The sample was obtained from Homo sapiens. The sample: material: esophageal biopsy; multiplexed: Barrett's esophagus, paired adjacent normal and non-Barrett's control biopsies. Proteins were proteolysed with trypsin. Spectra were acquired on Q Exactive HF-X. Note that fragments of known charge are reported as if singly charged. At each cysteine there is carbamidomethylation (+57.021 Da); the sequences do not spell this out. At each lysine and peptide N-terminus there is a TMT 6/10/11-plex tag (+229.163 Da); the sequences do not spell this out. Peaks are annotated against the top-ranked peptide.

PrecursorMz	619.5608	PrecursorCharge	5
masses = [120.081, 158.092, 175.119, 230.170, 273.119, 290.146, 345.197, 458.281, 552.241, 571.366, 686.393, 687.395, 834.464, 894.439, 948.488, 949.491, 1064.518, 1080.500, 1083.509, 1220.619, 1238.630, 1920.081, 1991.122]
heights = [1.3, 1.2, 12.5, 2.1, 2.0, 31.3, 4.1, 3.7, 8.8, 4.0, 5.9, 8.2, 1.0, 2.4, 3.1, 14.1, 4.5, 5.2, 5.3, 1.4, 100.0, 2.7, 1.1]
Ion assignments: whole tag at 230.170; b12 at 1920.081; b13 at 1991.122
Match: SKKDATLEACAGALQNLTASK
How sure: 0.60
Close rivals: none found